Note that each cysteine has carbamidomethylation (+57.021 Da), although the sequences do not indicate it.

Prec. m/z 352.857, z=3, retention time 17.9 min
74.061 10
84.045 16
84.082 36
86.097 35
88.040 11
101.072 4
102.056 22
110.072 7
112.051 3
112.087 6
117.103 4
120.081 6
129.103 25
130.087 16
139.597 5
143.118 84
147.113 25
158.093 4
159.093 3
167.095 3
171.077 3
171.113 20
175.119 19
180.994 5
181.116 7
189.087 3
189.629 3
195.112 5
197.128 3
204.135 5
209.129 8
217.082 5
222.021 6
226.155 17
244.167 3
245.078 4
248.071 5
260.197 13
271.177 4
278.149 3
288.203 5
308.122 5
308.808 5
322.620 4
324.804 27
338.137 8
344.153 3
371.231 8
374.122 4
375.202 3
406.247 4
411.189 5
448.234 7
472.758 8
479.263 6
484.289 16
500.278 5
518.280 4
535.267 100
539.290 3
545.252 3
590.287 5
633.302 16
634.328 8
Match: KPPTDEELK - secure, 99%
Modifications: none | Molecular formula: C46H77N11O17 | Calculated monoisotopic mass: 1055.5499 Da | Cleavages seen: 5 of 8 | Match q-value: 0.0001 | Species: Homo sapiens | Observed mass: 1055.549 Da
Matched peaks: 147.113 y1 +K, 74.061 y1(2+), 260.197 y2 +L, 518.280 y4 +EE, 633.302 y5 +D, 226.155 b2 +KP, 539.290 b5 +PTD, 129.103 y1-H2O, 130.087 y1-NH3, 371.231 y3-H2O, 500.278 y4-H2O, 209.129 b2-NH3, 406.247 b4-H2O, 374.122 internal DEE, 411.189 internal PPTD, 84.045 imm. E-H2O, 84.082 imm. K-NH3, 86.097 imm. L/I, 88.040 imm. D, 102.056 imm. E

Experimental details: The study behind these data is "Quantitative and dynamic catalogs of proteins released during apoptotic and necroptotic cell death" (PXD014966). Source organism: Homo sapiens. Conditions of this sample: time: 7 h; method: label-free. Enzyme used for proteolysis: trypsin. Which fragmentation method? HCD.